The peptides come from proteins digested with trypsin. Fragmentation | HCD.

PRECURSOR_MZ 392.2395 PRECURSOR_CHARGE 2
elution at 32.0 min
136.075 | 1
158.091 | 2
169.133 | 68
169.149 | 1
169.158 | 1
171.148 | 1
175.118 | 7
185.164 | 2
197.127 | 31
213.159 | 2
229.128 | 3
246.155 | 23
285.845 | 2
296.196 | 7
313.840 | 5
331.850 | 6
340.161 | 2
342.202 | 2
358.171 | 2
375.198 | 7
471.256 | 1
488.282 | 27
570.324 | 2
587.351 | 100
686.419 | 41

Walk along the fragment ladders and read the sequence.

Taking the precursor at m/z 392.2395 with its charge of 2+, we get a neutral mass of 782.464 Da.

Reading from the C-terminal end, the y series starts at water plus a proton (19.018):
y1 175.118: +156.100 = R
y2 246.155: +71.037 = A
y3 375.198: +129.043 = E
y4 488.282: +113.084 = L/I
y5 587.351: +99.069 = V
y6 686.419: +99.068 = V
Going from the last y ion to the whole peptide (MH+): 97.05 = P

b fragments, read from the N-terminus, starting with one proton (1.007):
b2 197.127: +196.120 = a mass that would fit P + V
b3 296.196: +99.069 = V

We match the spectrum to PVVLEAR, calculated mass 782.465 Da. Caveat: nothing in these steps tells L from I.

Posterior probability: 99%
Ions assigned: 175.118 is y1 | 246.155 is y2 | 375.198 is y3 | 488.282 is y4 | 587.351 is y5 | 686.419 is y6 | 197.127 is b2 | 296.196 is b3 | 158.091 is y1-NH3 | 229.128 is y2-NH3 | 358.171 is y3-NH3 | 471.256 is y4-NH3 | 570.324 is y5-NH3 | 169.133 is a2 | 185.164 is int VL-CO | 213.159 is int VL | 342.202 is int VLE